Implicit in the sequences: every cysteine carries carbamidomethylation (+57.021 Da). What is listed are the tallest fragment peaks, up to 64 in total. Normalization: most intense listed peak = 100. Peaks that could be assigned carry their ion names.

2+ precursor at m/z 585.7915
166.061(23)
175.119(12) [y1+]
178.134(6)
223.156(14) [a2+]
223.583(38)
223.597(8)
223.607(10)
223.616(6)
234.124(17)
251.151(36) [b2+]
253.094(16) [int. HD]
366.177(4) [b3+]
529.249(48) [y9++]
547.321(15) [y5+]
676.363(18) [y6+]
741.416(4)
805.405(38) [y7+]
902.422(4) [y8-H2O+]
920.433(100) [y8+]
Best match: LHDEETGITR
Match confidence: 99%
Formula: C48H79N15O19
Calculated monoisotopic mass: 1169.5677 Da
Precursor error: +0.7 ppm
Cleavages seen: 6 of 9
Source protein: Stromal processing peptidase, chloroplastic (KK1_025455, A0A151SD23)
Residues: 747-756

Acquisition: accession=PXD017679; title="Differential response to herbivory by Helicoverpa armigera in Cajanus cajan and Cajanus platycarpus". Source species: Cajanus cajan. Conditions of this sample: material: leaf. Proteolysis: trypsin. Instrument used: Q Exactive HF.